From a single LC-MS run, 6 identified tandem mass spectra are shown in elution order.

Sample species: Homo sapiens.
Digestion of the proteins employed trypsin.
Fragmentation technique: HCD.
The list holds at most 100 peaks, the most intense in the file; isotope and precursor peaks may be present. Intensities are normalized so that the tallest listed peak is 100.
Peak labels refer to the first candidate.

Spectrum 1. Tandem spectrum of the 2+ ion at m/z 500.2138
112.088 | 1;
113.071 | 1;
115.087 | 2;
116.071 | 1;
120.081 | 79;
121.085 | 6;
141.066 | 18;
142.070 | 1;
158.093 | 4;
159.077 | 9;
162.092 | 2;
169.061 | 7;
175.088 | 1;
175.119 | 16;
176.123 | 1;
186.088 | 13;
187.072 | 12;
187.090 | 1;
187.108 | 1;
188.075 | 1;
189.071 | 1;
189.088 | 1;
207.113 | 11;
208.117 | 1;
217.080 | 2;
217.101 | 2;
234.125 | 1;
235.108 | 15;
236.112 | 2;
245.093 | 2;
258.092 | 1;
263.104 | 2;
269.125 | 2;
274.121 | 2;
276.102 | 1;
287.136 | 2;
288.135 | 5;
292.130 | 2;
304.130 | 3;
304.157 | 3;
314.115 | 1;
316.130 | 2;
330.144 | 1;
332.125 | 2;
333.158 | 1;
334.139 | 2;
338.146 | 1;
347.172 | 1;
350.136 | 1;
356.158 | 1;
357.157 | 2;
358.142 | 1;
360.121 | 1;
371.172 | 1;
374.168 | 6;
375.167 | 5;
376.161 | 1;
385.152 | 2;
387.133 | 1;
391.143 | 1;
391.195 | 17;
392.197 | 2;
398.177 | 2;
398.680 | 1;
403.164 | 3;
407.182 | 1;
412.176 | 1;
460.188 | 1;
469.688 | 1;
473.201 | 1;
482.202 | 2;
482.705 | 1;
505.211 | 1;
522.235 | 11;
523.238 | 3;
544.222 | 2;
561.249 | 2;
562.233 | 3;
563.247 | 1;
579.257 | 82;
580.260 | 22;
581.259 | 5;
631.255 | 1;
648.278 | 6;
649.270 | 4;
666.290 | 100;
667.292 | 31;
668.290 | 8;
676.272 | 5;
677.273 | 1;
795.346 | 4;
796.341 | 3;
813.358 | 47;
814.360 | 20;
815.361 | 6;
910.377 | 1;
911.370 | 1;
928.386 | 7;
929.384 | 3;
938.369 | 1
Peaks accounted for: 666.290 = y6, 579.257 = y5, 120.081 = imm F, 813.358 = y7, 667.292 = y6 iso1, 580.260 = y5 iso1, 814.360 = y7 iso1, 391.195 = y3, 175.119 = y1, 235.108 = int. FS, 187.072 = b2, 207.113 = int. FS-CO, 522.235 = y4, 159.077 = a2, 668.290 = y6 iso2, 169.061 = b2-H2O, 928.386 = y8, 374.168 = y3-NH3, 648.278 = y6-H2O, 815.361 = y7 iso2, 121.085 = imm F iso1, 581.259 = y5 iso2, 158.093 = y1-NH3, 795.346 = y7-H2O, 523.238 = y4 iso1, 403.164 = b4-H2O, 929.384 = y8 iso1, 562.233 = y5-NH3, 332.125 = int. N[+0.9840]FS-H2O, 334.139 = b3, 287.136 = y2-NH3, 316.130 = b3-H2O, 392.197 = y3 iso1, 274.121 = int. FSG-H2O, 292.130 = int. FSG, 236.112 = int. FS iso1, 263.104 = int. N[+0.9840]F, 398.177 = y7-H2O++, 561.249 = y5-H2O, 910.377 = y8-H2O, 276.102 = int. SGM, 208.117 = int. FS-CO iso1, 407.182 = y7++, 505.211 = y4-NH3, 398.680 = y7-H2O++ iso1, 350.136 = int. N[+0.9840]FS, 112.088 = imm R-NH3, 176.123 = y1 iso1, 460.188 = b5-H2O, 188.075 = b2 iso1, 258.092 = int. SGM-H2O, 189.071 = int. GM
Proposed sequence: AN[+0.9840]FSGMSER (high)
Share of listed intensity explained: 85%
Bond coverage: 7 of 8

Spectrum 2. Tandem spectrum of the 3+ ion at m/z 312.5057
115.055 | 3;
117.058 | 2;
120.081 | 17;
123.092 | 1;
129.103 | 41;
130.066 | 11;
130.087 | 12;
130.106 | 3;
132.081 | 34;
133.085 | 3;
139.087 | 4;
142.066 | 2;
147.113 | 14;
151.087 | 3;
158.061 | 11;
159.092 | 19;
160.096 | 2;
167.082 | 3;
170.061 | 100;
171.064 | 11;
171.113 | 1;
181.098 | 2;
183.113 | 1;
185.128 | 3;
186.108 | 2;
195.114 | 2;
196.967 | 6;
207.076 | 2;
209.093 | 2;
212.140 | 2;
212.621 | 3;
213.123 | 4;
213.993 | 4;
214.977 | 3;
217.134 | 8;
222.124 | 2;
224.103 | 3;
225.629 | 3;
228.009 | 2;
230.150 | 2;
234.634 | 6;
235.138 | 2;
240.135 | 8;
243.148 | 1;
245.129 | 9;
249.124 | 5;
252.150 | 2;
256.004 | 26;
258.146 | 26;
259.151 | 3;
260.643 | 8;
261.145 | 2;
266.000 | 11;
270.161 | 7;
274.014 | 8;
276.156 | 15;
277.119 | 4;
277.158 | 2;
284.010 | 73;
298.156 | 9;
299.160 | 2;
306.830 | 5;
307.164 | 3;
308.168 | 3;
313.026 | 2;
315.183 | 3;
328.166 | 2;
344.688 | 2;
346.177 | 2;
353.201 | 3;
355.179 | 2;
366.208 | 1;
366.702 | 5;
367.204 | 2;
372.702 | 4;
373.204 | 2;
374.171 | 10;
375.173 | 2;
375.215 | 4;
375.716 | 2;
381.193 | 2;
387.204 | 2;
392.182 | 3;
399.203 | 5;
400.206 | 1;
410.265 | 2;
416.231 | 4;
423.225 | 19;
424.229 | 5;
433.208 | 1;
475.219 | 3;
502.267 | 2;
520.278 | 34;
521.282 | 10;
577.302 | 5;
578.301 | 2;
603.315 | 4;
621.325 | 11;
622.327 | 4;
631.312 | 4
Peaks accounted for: 129.103 = y1-H2O, 520.278 = y4, 258.146 = y2-H2O, 423.225 = y3, 159.092 = imm W, 120.081 = imm F, 276.156 = y2, 147.113 = y1, 130.087 = y1-NH3, 621.325 = y5, 521.282 = y4 iso1, 374.171 = int. PFE, 298.156 = b2-NH3, 260.643 = y4++, 306.830 = p-NH3+++, 366.702 = y6-NH3++, 424.229 = y3 iso1, 399.203 = b3-NH3, 603.315 = y5-H2O, 416.231 = b3, 622.327 = y5 iso1, 375.215 = y6++, 307.164 = p-NH3+++ iso1, 315.183 = b2, 259.151 = y2-H2O iso1, 475.219 = int. TPFE, 130.106 = y1-H2O iso1, 367.204 = y6-NH3++ iso1, 261.145 = y4++ iso1, 346.177 = int. TPF, 375.173 = int. PFE iso1, 299.160 = b2-NH3 iso1, 160.096 = imm W iso1, 328.166 = int. TPF-H2O, 277.158 = y2 iso1, 502.267 = y4-H2O, 375.716 = y6++ iso1, 366.208 = y6-H2O++, 400.206 = b3-NH3 iso1
Proposed sequence: WKTPFEK (high)
Share of listed intensity explained: 42%
Bond coverage: 6 of 6

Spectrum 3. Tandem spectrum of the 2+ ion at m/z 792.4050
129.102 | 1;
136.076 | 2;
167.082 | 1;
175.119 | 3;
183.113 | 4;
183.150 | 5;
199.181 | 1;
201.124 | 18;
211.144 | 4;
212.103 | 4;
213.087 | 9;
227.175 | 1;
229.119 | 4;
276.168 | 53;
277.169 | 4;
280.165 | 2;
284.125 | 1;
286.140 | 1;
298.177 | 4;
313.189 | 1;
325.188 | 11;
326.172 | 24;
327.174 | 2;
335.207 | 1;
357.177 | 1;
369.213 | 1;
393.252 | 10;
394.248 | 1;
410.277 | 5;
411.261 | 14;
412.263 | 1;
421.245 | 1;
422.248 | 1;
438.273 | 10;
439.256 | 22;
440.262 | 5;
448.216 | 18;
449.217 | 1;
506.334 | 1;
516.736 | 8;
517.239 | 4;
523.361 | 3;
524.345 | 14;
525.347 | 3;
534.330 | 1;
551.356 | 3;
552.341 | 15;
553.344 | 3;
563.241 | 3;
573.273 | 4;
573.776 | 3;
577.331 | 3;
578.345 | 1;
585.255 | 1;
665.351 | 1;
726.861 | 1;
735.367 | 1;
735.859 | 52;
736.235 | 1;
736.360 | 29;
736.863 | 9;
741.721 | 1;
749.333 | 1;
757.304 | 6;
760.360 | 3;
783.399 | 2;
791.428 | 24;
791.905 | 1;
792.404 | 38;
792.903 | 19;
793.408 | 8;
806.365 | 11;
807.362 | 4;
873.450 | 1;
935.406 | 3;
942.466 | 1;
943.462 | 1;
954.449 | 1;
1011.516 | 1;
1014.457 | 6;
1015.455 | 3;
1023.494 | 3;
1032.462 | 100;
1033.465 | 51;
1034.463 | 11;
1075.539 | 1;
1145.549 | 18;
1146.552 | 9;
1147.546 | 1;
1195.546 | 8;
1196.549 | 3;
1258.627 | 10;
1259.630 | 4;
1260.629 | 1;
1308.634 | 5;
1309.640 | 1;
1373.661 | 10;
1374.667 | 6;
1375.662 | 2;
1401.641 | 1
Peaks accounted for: 1032.462 = y10, 276.168 = y2, 735.859 = y14++, 1033.465 = y10 iso1, 792.404 = p++, 736.360 = y14++ iso1, 326.172 = b3, 439.256 = b4, 792.903 = p++ iso1, 201.124 = int. N[+0.9840]L-CO, 448.216 = y4, 1145.549 = y11, 552.341 = b5, 411.261 = a4, 524.345 = a5, 1034.463 = y10 iso2, 806.365 = y8, 1258.627 = y12, 1373.661 = y13, 736.863 = y14++ iso2, 1146.552 = y11 iso1, 213.087 = int. PN[+0.9840], 516.736 = y10++, 793.408 = p++ iso2, 1374.667 = y13 iso1, 1014.457 = y10-H2O, 440.262 = b4 iso1, 1308.634 = b13, 183.150 = a2, 298.177 = a3, 517.239 = y10++ iso1, 807.362 = y8 iso1, 229.119 = int. N[+0.9840]L, 573.273 = y11++, 277.169 = y2 iso1, 211.144 = b2, 1259.630 = y12 iso1, 563.241 = y5, 175.119 = y1, 573.776 = y11++ iso1, 1015.455 = y10-H2O iso1, 935.406 = y9, 525.347 = a5 iso1, 553.344 = b5 iso1, 1375.662 = y13 iso2, 783.399 = p-H2O++, 327.174 = b3 iso1, 1260.629 = y12 iso2, 421.245 = b4-H2O, 284.125 = int. PEG, 412.263 = a4 iso1, 1309.640 = b13 iso1, 227.175 = int. LL, 665.351 = int. PN[+0.9840]LLPE, 449.217 = y4 iso1, 1147.546 = y11 iso2, 585.255 = int. PEGSVD, 534.330 = b5-H2O, 199.181 = int. LL-CO, 422.248 = b4-H2O iso1
Proposed sequence: IPN[+0.9840]LLPEGSVDGDTR (high)
Share of listed intensity explained: 84%
Bond coverage: 11 of 14

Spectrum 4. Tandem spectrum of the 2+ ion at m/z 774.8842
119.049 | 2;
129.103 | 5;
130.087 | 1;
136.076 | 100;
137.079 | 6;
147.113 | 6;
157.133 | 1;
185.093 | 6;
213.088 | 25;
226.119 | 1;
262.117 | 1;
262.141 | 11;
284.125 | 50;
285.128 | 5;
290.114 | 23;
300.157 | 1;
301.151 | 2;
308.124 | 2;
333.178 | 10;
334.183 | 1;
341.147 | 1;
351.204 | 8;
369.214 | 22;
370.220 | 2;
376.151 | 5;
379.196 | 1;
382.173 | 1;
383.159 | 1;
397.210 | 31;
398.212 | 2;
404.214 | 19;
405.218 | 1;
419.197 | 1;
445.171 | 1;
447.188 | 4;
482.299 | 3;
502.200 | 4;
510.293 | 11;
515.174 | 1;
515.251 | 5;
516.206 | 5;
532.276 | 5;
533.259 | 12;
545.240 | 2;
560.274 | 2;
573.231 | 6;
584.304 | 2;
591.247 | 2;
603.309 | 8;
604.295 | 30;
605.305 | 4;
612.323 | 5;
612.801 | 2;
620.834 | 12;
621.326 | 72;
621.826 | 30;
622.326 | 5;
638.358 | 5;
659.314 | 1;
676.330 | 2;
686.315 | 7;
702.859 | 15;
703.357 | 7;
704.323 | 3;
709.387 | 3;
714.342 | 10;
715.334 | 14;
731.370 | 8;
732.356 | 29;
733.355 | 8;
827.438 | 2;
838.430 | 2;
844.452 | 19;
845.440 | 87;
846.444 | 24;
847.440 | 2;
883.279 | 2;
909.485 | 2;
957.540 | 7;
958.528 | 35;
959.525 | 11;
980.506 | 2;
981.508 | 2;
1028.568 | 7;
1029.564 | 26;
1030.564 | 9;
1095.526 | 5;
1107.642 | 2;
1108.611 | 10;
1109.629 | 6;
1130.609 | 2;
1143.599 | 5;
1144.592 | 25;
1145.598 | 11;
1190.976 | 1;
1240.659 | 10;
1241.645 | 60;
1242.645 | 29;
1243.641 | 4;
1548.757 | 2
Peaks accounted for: 136.076 = imm Y, 845.440 = y8, 621.326 = y12++, 1241.645 = y12, 284.125 = int. PDA, 958.528 = y9, 397.210 = int. PDAI, 621.826 = y12++ iso1, 604.295 = y6, 1242.645 = y12 iso1, 732.356 = y7, 1029.564 = y10, 1144.592 = y11, 213.088 = int. PD, 846.444 = y8 iso1, 290.114 = b3-H2O, 404.214 = y4, 702.859 = y13++, 715.334 = y7-NH3, 533.259 = y5, 959.525 = y9 iso1, 1145.598 = y11 iso1, 262.141 = y2, 510.293 = int. PDAIL, 333.178 = y3, 714.342 = y7-H2O, 1030.564 = y10 iso1, 733.355 = y7 iso1, 703.357 = y13++ iso1, 686.315 = b7-H2O, 185.093 = int. PD-CO, 137.079 = imm Y iso1, 147.113 = y1, 573.231 = b6-H2O, 376.151 = int. YPD, 638.358 = int. PDAILQ, 622.326 = y12++ iso2, 612.323 = y12-H2O++, 515.251 = y5-H2O, 285.128 = int. PDA iso1, 129.103 = y1-H2O, 447.188 = int. YPDA, 502.200 = b5-H2O, 1243.641 = y12 iso2, 704.323 = b7, 308.124 = b3, 591.247 = b6, 398.212 = int. PDAI iso1, 847.440 = y8 iso2, 676.330 = a7, 827.438 = y8-H2O, 1548.757 = p, 130.087 = y1-NH3, 405.218 = y4 iso1, 334.183 = y3 iso1, 300.157 = int. DAI
Proposed sequence: GSYPDAILQAQ[+0.9840]AADK (fairly high)
Share of listed intensity explained: 83%
Bond coverage: 13 of 14

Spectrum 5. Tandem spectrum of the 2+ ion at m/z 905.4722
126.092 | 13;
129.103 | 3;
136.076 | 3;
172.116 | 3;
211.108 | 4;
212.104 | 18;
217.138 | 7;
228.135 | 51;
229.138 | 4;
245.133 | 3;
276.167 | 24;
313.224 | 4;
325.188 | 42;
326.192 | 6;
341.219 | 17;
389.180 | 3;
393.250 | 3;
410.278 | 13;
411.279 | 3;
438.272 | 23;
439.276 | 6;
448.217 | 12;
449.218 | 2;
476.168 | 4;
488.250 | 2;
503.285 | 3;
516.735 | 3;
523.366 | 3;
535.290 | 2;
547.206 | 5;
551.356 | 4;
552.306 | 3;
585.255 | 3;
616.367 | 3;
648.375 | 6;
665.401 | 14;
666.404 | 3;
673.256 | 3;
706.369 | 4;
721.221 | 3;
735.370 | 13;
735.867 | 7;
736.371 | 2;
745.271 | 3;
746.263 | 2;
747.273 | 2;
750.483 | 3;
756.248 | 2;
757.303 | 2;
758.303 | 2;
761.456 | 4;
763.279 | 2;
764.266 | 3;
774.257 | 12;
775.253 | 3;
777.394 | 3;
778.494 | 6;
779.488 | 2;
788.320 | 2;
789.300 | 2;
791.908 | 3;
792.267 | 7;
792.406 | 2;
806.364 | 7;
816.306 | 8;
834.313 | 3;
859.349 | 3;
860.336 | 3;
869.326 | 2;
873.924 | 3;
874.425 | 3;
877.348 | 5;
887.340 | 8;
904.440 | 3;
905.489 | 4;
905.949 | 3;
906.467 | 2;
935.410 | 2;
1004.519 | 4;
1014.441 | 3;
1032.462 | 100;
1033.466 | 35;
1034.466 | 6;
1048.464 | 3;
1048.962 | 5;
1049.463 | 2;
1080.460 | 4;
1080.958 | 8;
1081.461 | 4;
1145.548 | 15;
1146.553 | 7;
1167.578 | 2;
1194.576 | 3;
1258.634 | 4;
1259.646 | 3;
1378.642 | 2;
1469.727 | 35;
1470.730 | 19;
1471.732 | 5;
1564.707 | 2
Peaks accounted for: 1032.462 = y10, 228.135 = b2, 325.188 = int. IPN, 1033.466 = y10 iso1, 1469.727 = y14, 276.167 = y2, 438.272 = b4, 1470.730 = y14 iso1, 212.104 = int. PN, 341.219 = b3, 1145.548 = y11, 665.401 = b6, 410.278 = a4, 735.370 = y14++, 448.217 = y4, 1146.553 = y11 iso1, 806.364 = y8, 735.867 = y14++ iso1, 648.375 = b6-NH3, 439.276 = b4 iso1, 326.192 = int. IPN iso1, 1034.466 = y10 iso2, 1471.732 = y14 iso2, 1258.634 = y12, 761.456 = b7-NH3, 229.138 = b2 iso1, 313.224 = a3, 211.108 = b2-NH3, 791.908 = y15++, 411.279 = a4 iso1, 1259.646 = y12 iso1, 516.735 = y10++, 666.404 = b6 iso1, 585.255 = int. PEGSVD, 736.371 = y14++ iso2, 535.290 = b5-NH3, 792.406 = y15++ iso1, 935.410 = y9, 449.218 = y4 iso1
Proposed sequence: [+42.0106]-GKIPNLLPEGSVDGDTR (high)
Share of listed intensity explained: 70%
Bond coverage: 10 of 16

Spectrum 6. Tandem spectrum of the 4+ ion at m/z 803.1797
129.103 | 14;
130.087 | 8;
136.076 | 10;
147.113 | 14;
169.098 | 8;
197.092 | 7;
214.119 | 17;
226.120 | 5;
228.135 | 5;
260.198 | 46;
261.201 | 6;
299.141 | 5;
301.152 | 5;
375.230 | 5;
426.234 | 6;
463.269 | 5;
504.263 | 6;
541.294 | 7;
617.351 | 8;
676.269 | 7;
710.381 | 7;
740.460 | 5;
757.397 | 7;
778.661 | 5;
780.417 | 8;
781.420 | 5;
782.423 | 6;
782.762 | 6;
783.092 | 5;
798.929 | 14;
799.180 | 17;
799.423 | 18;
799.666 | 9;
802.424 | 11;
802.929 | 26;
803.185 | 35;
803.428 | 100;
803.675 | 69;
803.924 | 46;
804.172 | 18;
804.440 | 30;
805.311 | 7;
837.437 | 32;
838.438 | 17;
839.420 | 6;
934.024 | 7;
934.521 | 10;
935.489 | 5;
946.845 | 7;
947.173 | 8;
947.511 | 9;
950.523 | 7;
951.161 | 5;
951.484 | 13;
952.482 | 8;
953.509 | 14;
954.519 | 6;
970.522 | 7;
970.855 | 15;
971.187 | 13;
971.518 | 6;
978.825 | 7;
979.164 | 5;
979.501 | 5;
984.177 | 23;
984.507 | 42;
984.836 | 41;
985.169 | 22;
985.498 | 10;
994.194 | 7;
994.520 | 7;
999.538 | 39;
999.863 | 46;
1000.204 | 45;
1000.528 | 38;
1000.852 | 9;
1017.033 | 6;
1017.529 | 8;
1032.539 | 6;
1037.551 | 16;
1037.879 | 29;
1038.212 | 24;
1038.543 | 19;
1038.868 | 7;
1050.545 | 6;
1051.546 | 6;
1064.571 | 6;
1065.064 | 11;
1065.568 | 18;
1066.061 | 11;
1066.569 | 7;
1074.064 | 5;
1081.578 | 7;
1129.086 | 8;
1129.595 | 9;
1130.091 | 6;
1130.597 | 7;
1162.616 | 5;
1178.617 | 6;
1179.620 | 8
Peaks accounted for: 260.198 = y2, 984.507 = b25+++ iso1, 984.836 = b25+++ iso2, 999.538 = y16++, 837.437 = y7, 1037.879 = y26+++ iso1, 1038.212 = y26+++ iso2, 984.177 = b25+++, 985.169 = b25+++ iso3, 1038.543 = y26+++ iso3, 1065.568 = y17++ iso1, 214.119 = b2, 838.438 = y7 iso1, 799.180 = p-NH3++++ iso1, 1037.551 = y26+++, 970.855 = y24+++ iso1, 129.103 = y1-H2O, 147.113 = y1, 953.509 = b9, 798.929 = p-NH3++++, 971.187 = y24+++ iso2, 1065.064 = y17++, 1066.061 = y17++ iso2, 934.521 = y15++ iso1, 136.076 = imm Y, 1129.595 = y18++ iso1, 947.511 = y23+++ iso2, 1017.529 = b17++ iso1, 1129.086 = y18++, 617.351 = y5, 130.087 = y1-NH3, 780.417 = y6, 947.173 = y23+++ iso1, 757.397 = b7, 934.024 = y15++, 1081.578 = b10, 197.092 = b2-NH3, 1130.597 = y18++ iso3, 1066.569 = y17++ iso3, 970.522 = y24+++, 541.294 = b10++, 950.523 = y8, 710.381 = y17+++, 946.845 = y23+++, 1178.617 = y19++, 1017.033 = b17++, 1130.091 = y18++ iso2, 1064.571 = y9, 954.519 = b9 iso1, 261.201 = y2 iso1, 971.518 = y24+++ iso3, 426.234 = int. TPVQ, 504.263 = y4, 375.230 = y3, 228.135 = int. VQ, 781.420 = y6 iso1, 301.152 = b3
Proposed sequence: VNSAQRTPVQMMYLREKLNIGYIEDLK (high)
Share of listed intensity explained: 52%
Bond coverage: 20 of 26